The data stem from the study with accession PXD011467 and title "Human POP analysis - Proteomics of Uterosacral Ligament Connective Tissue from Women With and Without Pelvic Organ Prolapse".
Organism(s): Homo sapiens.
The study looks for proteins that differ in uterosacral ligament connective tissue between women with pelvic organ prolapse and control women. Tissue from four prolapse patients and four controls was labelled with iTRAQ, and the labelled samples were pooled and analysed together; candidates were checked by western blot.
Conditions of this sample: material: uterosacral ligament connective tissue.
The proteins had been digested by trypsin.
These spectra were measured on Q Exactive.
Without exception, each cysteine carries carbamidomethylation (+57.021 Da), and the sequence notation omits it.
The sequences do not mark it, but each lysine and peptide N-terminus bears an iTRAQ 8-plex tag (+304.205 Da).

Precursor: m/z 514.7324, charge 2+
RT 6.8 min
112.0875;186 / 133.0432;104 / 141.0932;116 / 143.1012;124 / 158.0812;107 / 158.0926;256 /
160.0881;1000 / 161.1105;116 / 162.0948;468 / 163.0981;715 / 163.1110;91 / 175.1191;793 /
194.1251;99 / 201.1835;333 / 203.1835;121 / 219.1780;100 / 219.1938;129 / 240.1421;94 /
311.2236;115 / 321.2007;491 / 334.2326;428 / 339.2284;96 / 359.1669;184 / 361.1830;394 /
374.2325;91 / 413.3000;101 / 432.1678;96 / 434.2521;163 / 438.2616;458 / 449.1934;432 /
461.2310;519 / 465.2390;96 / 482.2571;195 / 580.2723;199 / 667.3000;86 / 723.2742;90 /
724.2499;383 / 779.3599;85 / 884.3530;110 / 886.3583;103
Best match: not identified
Observed mass: 1027.450 Da